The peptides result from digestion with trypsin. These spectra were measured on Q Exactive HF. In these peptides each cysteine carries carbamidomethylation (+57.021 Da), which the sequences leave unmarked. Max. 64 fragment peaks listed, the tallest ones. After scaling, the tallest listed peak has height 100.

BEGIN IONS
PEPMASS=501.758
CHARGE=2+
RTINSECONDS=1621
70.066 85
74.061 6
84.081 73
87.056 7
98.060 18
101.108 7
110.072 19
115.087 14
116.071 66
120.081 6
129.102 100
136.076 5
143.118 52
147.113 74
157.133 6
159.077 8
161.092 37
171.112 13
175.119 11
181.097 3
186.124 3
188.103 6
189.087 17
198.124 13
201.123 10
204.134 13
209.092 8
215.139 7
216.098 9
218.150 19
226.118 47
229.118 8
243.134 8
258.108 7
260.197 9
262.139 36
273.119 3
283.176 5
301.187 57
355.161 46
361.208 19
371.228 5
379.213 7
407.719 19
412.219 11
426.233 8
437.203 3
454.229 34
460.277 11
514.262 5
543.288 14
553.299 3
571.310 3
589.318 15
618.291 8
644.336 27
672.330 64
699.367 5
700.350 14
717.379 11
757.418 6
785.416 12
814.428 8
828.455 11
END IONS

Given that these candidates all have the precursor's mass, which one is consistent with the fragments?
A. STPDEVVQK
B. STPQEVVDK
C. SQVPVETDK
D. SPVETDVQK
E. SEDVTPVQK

Which one? B, STPQEVVDK. b and y ions matched: 5 for A, 9 for B, 4 for C, 1 for D and 1 for E.

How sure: confident, 99%
Fragment assignments: 70.07 = P immonium, 74.06 = T immonium, 84.08 = K-NH3 immonium, 101.11 = K immonium, 129.10 = y1-H2O, 147.11 = y1, 161.09 = a2, 189.09 = b2, 262.14 = y2, 355.16 = internal-PQE, 361.21 = y3, 407.72 = y7(2+), 454.23 = internal-PQEV, 460.28 = y4, 553.30 = internal-PQEVV, 571.31 = y5-H2O, 589.32 = y5, 699.37 = y6-H2O, 700.35 = y6-NH3, 717.38 = y6, 814.43 = y7